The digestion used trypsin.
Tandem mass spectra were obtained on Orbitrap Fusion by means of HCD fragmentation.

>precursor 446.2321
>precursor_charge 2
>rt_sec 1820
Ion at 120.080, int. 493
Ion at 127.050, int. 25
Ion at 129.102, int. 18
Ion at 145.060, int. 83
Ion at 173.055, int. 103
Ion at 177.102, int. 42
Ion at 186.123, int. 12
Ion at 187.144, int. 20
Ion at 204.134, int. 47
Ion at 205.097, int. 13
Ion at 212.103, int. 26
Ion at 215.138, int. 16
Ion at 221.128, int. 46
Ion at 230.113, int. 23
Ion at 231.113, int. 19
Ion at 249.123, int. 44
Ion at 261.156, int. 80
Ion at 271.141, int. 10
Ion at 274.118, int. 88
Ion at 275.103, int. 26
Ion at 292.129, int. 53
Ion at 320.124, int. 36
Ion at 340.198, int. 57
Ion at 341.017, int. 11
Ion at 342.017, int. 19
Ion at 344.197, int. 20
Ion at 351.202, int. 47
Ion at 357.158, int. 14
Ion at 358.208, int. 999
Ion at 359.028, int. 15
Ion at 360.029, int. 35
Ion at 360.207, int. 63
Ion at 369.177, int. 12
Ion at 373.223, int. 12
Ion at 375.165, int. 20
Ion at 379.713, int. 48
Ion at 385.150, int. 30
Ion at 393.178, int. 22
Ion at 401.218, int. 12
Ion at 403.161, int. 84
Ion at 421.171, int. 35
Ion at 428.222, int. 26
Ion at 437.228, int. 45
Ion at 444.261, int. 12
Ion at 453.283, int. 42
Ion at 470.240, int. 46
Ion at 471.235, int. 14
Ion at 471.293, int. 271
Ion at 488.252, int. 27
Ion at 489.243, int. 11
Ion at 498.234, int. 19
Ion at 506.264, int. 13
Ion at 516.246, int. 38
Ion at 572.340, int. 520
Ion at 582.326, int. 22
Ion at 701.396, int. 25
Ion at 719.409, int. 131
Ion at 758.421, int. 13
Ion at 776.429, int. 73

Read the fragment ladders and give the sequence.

A neutral mass of 890.450 Da follows from the precursor at m/z 446.2321 with charge 2+.

Starting from water plus a proton (19.018), the y series reads from the C-terminus:
y2 204.134: +185.116 = a gap that fits G + K (order open)
y3 261.156: +57.022 = G
y4 358.208: +97.052 = P
y5 471.293: +113.085 = L/I
y6 572.340: +101.047 = T
y7 719.409: +147.069 = F
y8 776.429: +57.020 = G
Delta mass, final y ion to intact peptide (MH+): 115.03 = possibly D

The b ions, taken from the N-terminus, build up from a proton (1.007):
b2 173.055: +172.048 = a gap that fits D + G (order open)
b3 320.124: +147.069 = F
b4 421.171: +101.047 = T

Reading, N- to C-terminus: (115.03 Da)GFTLPG(185.116 Da) (unresolved stretches are given as masses). L stands for leucine or isoleucine, which have the same mass.

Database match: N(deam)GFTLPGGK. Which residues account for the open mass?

N(deam) accounts for the 115.03 gap (calc. 115.027).
GK accounts for the 185.116 gap (calc. 185.116).
Peptide mass: 890.450 Da (calculated).

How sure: 0.99
Annotated peaks: y4+ at 358.208, y6+ at 572.340, immonium F at 120.080, y5+ at 471.293, y7+ at 719.409, b2+ at 173.055, b4-H2O+ at 403.161, a2+ at 145.060, y3+ at 261.156, y8+ at 776.429, y7++ at 360.207, y4-H2O+ at 340.198, a3+ at 292.129, y8-H2O++ at 379.713, y2+ at 204.134, y7-H2O++ at 351.202, int. FT-CO at 221.128, parent-H2O++ at 437.228, int. FT at 249.123, int. GF-CO at 177.102, b5-H2O+ at 516.246, b3+ at 320.124, b4+ at 421.171, int. PGG at 212.103, y7-H2O+ at 701.396, a4+ at 393.178, int. TL-CO at 187.144, int. FT-H2O at 231.113, y1-H2O+ at 129.102, int. TL at 215.138, y8-H2O+ at 758.421, int. GF at 205.097, y2-H2O+ at 186.123